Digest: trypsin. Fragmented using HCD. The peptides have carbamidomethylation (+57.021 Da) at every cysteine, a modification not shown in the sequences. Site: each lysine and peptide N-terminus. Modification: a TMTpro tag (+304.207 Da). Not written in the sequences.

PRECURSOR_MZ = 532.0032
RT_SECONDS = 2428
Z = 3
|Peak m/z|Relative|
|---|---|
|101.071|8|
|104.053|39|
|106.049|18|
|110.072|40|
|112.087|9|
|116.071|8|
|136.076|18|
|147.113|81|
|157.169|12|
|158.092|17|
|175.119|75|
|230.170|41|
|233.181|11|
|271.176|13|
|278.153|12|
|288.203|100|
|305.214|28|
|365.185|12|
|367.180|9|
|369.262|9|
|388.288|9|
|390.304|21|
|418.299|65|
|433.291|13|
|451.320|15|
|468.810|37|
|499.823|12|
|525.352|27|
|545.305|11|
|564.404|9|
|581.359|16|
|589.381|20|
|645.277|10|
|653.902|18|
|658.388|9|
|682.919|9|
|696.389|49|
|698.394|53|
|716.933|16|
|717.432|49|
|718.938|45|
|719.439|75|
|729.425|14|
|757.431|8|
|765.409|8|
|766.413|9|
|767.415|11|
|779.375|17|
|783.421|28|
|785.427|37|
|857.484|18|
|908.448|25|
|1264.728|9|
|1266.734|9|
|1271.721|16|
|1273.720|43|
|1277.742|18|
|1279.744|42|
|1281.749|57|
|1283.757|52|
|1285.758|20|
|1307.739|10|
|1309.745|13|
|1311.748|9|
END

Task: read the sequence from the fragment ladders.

Neutral precursor mass: 1592.988 Da, from m/z 532.0032 at charge 3+.

y ions, from the C-terminus, starting at water plus a proton (19.018):
y1 175.119: +156.101 = R
y2 288.203: +113.084 = L/I
y4 545.305: +257.102 = tentatively A + W, or C(+57.02) + P, or E + Q, order unknown
y5 658.388: +113.083 = L/I
y6 729.425: +71.037 = A
y7 857.484: +128.059 = Q
The gap from the last y ion to the whole peptide (MH+) is 736.51, which corresponds to K(+304.21) with the terminal +304.21

Result: KQAL[gap 257.102]LR, incomplete where a mass is shown. Leu and Ile weigh the same, so both are written L.

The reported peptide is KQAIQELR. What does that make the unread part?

- QE: calculated 257.101, observed 257.102
Whole peptide: calculated 1592.986 Da, measured 1592.988.

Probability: 0.99
Assignments:
| m/z | ion |
|---|---|
| 101.071 | imm(Q) |
| 112.087 | imm(R-17) |
| 158.092 | y1-17 |
| 175.119 | y1 |
| 271.176 | y2-17 |
| 288.203 | y2 |
| 305.214 | whole tag |
| 369.262 | b1^2 |
| 433.291 | b2^2 |
| 468.810 | b3^2 |
| 525.352 | b4^2 |
| 545.305 | y4 |
| 589.381 | b5^2 |
| 653.902 | b6^2 |
| 658.388 | y5 |
| 729.425 | y6 |
| 857.484 | y7 |